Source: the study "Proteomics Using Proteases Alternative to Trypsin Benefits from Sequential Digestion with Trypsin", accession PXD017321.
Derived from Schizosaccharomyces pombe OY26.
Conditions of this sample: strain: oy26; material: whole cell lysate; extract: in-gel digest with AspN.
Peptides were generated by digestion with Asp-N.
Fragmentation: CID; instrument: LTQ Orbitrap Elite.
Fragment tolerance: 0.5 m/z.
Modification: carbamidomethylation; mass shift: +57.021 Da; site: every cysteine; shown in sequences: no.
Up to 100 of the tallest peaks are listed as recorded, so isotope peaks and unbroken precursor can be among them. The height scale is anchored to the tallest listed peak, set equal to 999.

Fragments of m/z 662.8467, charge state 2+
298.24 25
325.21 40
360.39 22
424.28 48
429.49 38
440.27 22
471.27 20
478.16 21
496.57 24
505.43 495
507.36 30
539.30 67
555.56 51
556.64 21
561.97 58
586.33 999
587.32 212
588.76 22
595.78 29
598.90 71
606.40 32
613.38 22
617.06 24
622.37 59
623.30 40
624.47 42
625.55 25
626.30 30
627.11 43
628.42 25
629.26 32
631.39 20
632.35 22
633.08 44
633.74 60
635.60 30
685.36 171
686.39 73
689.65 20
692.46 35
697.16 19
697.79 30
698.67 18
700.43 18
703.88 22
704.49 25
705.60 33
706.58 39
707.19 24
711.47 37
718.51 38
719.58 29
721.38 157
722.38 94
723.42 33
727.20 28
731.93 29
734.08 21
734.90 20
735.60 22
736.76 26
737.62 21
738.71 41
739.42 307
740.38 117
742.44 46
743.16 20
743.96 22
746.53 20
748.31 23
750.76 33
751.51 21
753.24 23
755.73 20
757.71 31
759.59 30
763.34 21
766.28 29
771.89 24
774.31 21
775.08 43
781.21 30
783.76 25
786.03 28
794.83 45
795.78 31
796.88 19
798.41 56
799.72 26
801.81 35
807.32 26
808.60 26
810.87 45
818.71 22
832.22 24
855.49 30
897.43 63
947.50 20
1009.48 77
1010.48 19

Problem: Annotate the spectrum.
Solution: [(586.33, "y5"), (685.36, "y6"), (798.41, "y7"), (505.43, "y9^2"), (739.42, "b7"), (471.27, "y4-H2O"), (721.38, "b7-H2O"), (947.50, "b9-H2O"), (587.32, "y5+i"), (686.39, "y6+i"), (740.38, "b7+i")]

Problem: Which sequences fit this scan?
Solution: {"DSLPNLVPEQRG": "99%"}

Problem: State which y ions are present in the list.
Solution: y5, y6, y7 and y9.

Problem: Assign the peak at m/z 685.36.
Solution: The peak at m/z 685.36 comes from y6, that is, the last 6 residues (VPEQRG), charge 1+.

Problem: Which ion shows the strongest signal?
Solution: Assignment for m/z 586.33: y5, i.e. the last 5 residues (PEQRG), charge 1+.